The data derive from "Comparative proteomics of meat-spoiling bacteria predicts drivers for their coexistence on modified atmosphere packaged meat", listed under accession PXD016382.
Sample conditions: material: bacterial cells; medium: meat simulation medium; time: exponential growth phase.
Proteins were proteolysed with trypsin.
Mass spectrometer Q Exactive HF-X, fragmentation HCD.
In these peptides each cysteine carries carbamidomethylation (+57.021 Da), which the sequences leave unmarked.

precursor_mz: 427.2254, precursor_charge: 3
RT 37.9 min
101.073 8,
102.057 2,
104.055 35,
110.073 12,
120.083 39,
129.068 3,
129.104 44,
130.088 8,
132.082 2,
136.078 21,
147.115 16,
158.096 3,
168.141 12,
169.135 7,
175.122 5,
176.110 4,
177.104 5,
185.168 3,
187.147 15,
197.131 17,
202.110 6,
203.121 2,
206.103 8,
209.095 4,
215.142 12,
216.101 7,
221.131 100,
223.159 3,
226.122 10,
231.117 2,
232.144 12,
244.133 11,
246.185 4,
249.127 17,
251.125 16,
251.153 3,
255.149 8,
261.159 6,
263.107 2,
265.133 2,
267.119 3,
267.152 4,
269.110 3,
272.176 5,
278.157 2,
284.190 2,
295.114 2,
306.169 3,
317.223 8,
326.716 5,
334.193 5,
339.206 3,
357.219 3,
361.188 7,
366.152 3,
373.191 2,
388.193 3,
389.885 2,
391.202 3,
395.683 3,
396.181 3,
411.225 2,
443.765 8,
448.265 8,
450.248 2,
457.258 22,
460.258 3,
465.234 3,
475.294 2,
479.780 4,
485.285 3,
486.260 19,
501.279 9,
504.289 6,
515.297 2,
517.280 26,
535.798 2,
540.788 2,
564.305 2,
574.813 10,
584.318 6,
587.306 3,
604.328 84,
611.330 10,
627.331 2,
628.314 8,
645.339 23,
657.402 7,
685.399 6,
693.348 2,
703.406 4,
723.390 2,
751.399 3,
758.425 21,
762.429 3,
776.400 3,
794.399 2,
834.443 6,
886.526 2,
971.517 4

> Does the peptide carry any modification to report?
None.

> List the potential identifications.
- MFDKLQGVEGR (prob. 0.99)

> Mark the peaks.
immonium Q at 101.073, immonium E at 102.057, immonium M at 104.055, immonium F at 120.083, y1-NH3 at 158.096, y1 at 175.122, y2 at 232.144, a2 at 251.125, int. DKL at 357.219, y3 at 361.188, a3 at 366.152, b6-H2O^2 at 373.191, int. FDK at 391.202, y8^2 at 443.765, y4 at 460.258, y9^2 at 501.279, int. FDKL at 504.289, y5 at 517.280, y10^2 at 574.813, y6-H2O at 627.331, y6-NH3 at 628.314, y6 at 645.339, y7 at 758.425, y8 at 886.526

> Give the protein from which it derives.
Peptide chain release factor 1 (prfA, A0A2R7ZYJ0, Carnobacterium divergens), residues 1 to 11.

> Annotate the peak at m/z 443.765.
That peak, m/z 443.765, is y8^2: the last 8 residues (KLQGVEGR), charge 2+.

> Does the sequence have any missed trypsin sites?
1 in total, after K4.